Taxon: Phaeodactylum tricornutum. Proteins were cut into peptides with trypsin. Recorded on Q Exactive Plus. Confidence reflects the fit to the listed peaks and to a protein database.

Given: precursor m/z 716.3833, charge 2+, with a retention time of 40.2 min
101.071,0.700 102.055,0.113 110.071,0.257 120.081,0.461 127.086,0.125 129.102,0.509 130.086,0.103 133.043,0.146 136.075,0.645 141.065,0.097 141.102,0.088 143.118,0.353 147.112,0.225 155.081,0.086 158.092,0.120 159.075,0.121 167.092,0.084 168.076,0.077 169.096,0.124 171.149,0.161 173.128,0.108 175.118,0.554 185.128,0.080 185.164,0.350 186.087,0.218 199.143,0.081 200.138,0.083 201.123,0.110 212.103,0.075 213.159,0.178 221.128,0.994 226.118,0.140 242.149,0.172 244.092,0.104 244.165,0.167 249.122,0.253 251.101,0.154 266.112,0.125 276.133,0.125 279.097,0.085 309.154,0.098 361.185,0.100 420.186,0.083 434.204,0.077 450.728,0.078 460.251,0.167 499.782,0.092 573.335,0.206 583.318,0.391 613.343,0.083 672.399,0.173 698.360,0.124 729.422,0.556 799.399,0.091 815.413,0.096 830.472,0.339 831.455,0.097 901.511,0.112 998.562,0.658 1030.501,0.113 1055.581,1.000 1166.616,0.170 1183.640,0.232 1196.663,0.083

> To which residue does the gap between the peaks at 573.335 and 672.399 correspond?
The gap comes to 99.064. The residue that fits is valine (V), residue mass 99.068.

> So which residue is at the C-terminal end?
R (arginine).

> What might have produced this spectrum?
TFQGPATGVIVE(+57.02)R [0.90]

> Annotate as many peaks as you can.
y(1) 175.118
y(2) 361.185
y(3) 460.251
y(4) 573.335
y(5) 672.399
y(6) 729.422
y(7) 830.472
y(8) 901.511
y(9) 998.562
y(9)++ 499.782
y(10) 1055.581
y(11) 1183.640
b(2) 249.122
b(4) 434.204
y(1)-NH3 158.092
y(11)-NH3 1166.616
y(11)-H2O++ 583.318
a(2) 221.128
internal GP-CO 127.086
internal TG-H2O 141.065
internal PA-CO 141.102
internal GP 155.081
internal TG 159.075
internal PA 169.096
internal VI-CO 185.164
internal QG 186.087
internal VI 213.159
internal GPA 226.118
internal FQ 276.133
immonium Q 101.071
immonium F 120.081

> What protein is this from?
Ribulose bisphosphate carboxylase large chain (rbcL, Q9TK52), residues 151 to 163.